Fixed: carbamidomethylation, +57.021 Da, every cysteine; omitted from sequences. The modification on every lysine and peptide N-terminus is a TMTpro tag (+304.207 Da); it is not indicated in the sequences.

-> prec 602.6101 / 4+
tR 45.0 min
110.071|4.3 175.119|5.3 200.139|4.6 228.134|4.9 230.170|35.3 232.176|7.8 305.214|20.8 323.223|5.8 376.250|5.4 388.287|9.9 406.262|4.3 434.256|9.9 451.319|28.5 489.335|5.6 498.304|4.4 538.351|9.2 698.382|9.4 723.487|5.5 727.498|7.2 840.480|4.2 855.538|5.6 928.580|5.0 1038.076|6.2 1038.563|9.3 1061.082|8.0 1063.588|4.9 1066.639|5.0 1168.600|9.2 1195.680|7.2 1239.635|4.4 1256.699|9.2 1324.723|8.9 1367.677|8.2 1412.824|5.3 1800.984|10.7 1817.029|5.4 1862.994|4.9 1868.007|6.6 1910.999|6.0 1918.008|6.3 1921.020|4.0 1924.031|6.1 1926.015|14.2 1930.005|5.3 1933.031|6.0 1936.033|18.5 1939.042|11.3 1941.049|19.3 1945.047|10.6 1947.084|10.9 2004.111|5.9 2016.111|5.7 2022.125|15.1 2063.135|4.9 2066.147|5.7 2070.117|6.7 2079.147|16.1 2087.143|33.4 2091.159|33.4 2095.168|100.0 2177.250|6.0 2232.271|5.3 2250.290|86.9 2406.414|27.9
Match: EKEAEEAEKK
Confidence: strong, 90%
Mods: only the fixed ones
Calculated monoisotopic mass: 2406.4112 Da
Explained intensity: 13%
Backbone bonds with an ion: 7 of 9
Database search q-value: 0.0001
Order not fixed by the main ion series: K2-E3, E8-K9
Peak identities: 451.32 is y1 | 305.21 is tag ion | 434.26 is b1 | 698.38 is b7(2+) | 1324.72 is b6 | 1195.68 is b5 | 1412.82 is y7 | 1066.64 is b4 | 498.30 is b3(2+) | 406.26 is a1

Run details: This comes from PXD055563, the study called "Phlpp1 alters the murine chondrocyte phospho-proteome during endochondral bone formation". Source organism: Mus musculus. Sample conditions: material: chondrocytes; extract: total protein (unenriched); fraction: 12. The protease here was trypsin. Spectra were acquired on Orbitrap Fusion Lumos.